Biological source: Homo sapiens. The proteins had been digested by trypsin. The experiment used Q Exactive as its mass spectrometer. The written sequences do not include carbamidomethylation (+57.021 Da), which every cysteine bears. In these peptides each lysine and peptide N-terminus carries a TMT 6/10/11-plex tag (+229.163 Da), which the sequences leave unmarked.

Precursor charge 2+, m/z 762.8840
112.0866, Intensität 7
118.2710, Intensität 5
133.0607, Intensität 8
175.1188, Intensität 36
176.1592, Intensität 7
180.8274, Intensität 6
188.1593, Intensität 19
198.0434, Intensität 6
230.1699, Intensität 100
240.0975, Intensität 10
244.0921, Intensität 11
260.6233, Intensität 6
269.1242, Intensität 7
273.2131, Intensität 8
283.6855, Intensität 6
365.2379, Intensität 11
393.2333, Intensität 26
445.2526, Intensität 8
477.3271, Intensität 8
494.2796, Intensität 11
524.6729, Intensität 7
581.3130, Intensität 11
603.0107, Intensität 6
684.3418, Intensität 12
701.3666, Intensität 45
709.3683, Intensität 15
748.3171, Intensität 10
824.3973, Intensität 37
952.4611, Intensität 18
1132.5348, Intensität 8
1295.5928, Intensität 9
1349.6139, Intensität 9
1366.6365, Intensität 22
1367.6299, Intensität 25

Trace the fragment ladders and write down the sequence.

Precursor: m/z 762.8840; charge: 2+; neutral mass: 1523.753 Da.

The y series is read from the C-terminus and starts from water plus a proton (19.018):
y1 175.1188: +156.1010 = R
y? 445.2526: +270.1338 = perhaps N + R (order unknown)
y? 701.3666: +256.1140 = possibly Q + Q
y? 1132.5348: +431.1682 = a gap that this step does not resolve
The last y ion falls 392.23 short of MH+, which corresponds to Y with the terminal +229.16

b series, N-terminal residue first, counted from a proton (1.007):
b1 393.2333: +392.2260 = Y with the terminal +229.16
b2 494.2796: +101.0463 = T
b3 581.3130: +87.0334 = S
b4 709.3683: +128.0553 = Q
b5 824.3973: +115.0290 = D
b6 952.4611: +128.0638 = Q

Joining the ladders at b 952.4611 and y 445.2526: 128.05 = Q

The steps fix YTSQDQQ{270.1338}R, where a mass stands for residues that they leave open.

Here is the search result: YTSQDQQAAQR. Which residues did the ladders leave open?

270.1338 = AAQ (calculated 270.133)
Calculated mass 1523.753 Da; observed 1523.753 Da.

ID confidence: near certain, 99%
Peak labels: 112.09 [imm(R-NH3)]; 175.12 [y1]; 230.17 [intact tag]; 244.09 [int QD]; 365.24 [a1]; 393.23 [b1]; 445.25 [y4]; 494.28 [b2]; 581.31 [b3]; 684.34 [y6-NH3]; 701.37 [y6]; 709.37 [b4]; 824.40 [b5]; 952.46 [b6]; 1132.53 [y10]